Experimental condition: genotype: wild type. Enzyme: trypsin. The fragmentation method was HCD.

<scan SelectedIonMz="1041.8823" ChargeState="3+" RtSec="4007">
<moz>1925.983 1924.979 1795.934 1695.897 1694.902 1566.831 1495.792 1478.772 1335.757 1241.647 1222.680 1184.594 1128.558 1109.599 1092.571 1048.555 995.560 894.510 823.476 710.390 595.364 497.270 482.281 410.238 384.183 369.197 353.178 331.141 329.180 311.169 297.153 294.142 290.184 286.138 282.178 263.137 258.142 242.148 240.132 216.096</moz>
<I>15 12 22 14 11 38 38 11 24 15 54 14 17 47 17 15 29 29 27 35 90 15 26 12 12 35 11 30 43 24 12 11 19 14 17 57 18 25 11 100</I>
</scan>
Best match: SQLQSVLLC(cam)GIETQAC(cam)ILNTALDLLH(cam)R
Posterior probability: 0.75
Neutral mass: 3122.625 Da
Fragment annotation:
- 369.197: y2
- 482.281: y3
- 595.364: y4
- 710.390: y5
- 823.476: y6
- 894.510: y7
- 995.560: y8
- 1109.599: y9
- 1222.680: y10
- 1335.757: y11
- 1495.792: y12
- 1566.831: y13
- 1694.902: y14
- 1795.934: y15
- 1924.979: y16
- 1184.594: y20²⁺
- 216.096: b2
- 329.180: b3
- 1092.571: y9-NH3
- 1478.772: y12-NH3
- 311.169: b3-H2O
- 242.148: int QL
- 331.141: int LC(cam)G
- 1695.897: y14 iso1
- 1925.983: y16 iso1